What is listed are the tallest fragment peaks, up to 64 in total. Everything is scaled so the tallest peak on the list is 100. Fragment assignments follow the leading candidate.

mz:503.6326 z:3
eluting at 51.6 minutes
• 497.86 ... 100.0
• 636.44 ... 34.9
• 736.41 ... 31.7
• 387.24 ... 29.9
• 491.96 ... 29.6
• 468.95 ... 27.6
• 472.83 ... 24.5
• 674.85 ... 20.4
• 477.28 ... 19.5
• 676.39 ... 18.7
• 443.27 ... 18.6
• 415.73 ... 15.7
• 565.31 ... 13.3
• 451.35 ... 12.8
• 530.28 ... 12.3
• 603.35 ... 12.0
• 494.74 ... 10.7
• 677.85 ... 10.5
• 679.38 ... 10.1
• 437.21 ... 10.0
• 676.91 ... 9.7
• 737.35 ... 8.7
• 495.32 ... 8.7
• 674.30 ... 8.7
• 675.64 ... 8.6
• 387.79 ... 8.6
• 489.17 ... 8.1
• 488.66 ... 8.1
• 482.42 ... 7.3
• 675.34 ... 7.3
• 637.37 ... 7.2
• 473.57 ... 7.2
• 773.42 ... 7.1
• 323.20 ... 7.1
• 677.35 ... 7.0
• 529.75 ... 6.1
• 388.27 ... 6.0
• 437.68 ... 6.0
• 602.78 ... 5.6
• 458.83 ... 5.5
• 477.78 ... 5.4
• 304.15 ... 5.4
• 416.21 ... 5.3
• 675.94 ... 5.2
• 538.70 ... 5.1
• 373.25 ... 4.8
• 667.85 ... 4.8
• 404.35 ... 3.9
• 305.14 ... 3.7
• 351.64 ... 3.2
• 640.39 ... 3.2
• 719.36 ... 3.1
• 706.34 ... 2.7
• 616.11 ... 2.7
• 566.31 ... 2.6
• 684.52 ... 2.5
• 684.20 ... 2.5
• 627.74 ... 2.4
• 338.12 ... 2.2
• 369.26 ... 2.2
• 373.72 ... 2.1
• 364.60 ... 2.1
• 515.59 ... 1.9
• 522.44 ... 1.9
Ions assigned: 451.35: y1 +K[TMTpro], 565.31: y2 +N, 679.38: y3 +N, 736.41: y4 +G, 437.21: y5++ +H, 636.44: b3 +[TMTpro]-IAF, 773.42: b4 +H, 387.24: b4++, 415.73: b5++ +G, 472.83: b6++ +N, 530.28: b7++ +N, 497.86: parent-H2O+++, 566.31: y2 isotope, 637.37: b3 isotope, 737.35: y4 isotope
Candidates, best first:
1. [TMTpro]-IAFHGNNK[TMTpro] (secure, 99%)
Precursor mass error: +0.2 ppm | Share of listed intensity explained: 46% | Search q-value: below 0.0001 | From protein: Diaminopimelate decarboxylase (lysA, A0A291QFJ8) | Taxon: Streptomyces formicae

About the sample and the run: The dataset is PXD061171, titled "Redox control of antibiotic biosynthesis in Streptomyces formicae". Taxon: Streptomyces formicae. The sample: material: whole-cell biomass; medium: SFM agar; time: 5 days growth. The digesting enzyme was trypsin. The instrument was Orbitrap Eclipse, and the fragmentation method was CID. Fragment masses are of low resolution, good to about 0.5 m/z.